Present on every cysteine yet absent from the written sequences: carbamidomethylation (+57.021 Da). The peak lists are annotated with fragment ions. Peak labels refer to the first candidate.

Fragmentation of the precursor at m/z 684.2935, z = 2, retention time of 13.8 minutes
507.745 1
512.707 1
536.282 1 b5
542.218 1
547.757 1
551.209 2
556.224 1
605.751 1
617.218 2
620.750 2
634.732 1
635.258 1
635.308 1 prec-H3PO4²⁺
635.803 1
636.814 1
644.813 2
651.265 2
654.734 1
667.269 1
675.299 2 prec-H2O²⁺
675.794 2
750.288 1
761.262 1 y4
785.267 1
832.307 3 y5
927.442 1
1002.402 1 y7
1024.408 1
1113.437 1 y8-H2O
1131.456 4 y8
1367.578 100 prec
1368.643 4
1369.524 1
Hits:
1) HVEAVAY[+79.9663]Y[+79.9663]KK (confidence 90%)
PTMs: phosphorylation on Y7 and phosphorylation on Y8; Elemental formula: C57H88N14O21P2; Monoisotopic mass: 1366.5724 Da; Precursor mass error: +0.1 ppm; Cleavages seen: 4 of 9; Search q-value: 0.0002; Observed mass: 1366.572 Da

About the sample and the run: The specimen is from Homo sapiens. Experimental condition: strain: HEK293T; material: cell lysate; extract: TiO2 phosphopeptide enrichment. Digestion: trypsin.